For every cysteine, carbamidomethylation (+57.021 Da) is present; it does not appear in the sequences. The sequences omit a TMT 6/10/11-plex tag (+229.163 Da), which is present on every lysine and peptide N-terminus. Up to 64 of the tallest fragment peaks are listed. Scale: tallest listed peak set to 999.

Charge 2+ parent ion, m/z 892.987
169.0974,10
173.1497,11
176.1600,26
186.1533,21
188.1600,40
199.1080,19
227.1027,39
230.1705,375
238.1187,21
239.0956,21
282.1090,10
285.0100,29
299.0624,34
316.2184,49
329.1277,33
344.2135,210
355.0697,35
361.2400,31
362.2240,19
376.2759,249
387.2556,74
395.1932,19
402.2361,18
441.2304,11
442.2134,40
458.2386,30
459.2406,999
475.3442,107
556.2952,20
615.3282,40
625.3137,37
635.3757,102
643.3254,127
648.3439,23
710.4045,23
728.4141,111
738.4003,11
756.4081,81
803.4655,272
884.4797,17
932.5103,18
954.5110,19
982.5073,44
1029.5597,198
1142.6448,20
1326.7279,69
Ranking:
1. NDPSLPEPACVK (prob. 0.99)
PTMs: only the fixed ones; Elemental formula: C72[13C]8H131N17[15N]2O24S; Calculated monoisotopic mass: 1783.9544 Da; Bond coverage: 10 of 11; Protein: Asparagine--tRNA ligase, cytoplasmic (Nars1, Q8BP47); Location: 116-127; Order not fixed by the main ion series: P8-A9
Interpreted peaks:
376.2759  y1
475.3442  y2
635.3757  y3
803.4655  y5
932.5103  y6
1029.5597  y7
1142.6448  y8
1326.7279  y10
344.2135  b1
459.2406  b2
556.2952  b3
643.3254  b4
756.4081  b5
982.5073  b7
441.2304  b2-H2O
442.2134  b2-NH3
625.3137  b4-H2O
738.4003  b5-H2O
316.2184  a1
615.3282  a4
728.4141  a5
954.5110  a7
884.4797  p-NH3++
169.0974  internal-PA
199.1080  internal-PE-CO
227.1027  internal-PE
329.1277  internal-PAC
395.1932  internal-PEPA
230.1705  tag ion

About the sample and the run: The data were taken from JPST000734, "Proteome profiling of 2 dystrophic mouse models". The biological source of the sample is Mus musculus. The sample: strain: C57BL/6 background; material: tibialis anterior muscle; health: mixed: healthy and Duchenne muscular dystrophy models; time: 80 weeks of age; multiplexed genotypes: wild type, mdx, mdx52 (3 mice each); fraction: IEF fraction 34. The peptides come from proteins digested with trypsin. These are HCD spectra acquired on Q Exactive.